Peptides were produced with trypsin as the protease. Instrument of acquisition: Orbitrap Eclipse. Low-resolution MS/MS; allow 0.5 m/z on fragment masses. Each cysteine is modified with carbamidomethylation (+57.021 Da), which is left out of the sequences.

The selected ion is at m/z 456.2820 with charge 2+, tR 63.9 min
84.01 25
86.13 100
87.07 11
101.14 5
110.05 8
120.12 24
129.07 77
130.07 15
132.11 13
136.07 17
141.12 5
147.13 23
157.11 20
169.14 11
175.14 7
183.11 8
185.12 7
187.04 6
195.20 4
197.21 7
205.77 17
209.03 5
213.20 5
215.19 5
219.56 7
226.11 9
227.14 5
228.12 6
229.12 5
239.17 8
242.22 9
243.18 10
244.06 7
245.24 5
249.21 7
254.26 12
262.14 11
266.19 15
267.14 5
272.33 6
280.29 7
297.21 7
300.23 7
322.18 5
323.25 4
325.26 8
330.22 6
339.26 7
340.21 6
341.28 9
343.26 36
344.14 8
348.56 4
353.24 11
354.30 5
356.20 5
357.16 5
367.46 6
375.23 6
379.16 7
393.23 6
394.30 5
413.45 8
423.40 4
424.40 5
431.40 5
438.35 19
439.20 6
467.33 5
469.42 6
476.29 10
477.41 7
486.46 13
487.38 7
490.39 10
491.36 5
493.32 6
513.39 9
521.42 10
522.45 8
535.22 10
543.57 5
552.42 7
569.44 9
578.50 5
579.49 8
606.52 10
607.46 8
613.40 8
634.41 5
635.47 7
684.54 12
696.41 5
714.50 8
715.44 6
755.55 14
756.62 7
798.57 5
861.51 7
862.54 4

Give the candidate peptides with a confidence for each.
1. GVADLLPVK | 99%

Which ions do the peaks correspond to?
imm. L/I = 86.13, a2 = 129.07, y1 = 147.13, b2 = 157.11, y3 = 343.26, b5-H2O or y4-H2O = 438.35, y5 = 569.44, y6 = 684.54, y7 = 755.55, y7 isotope = 756.62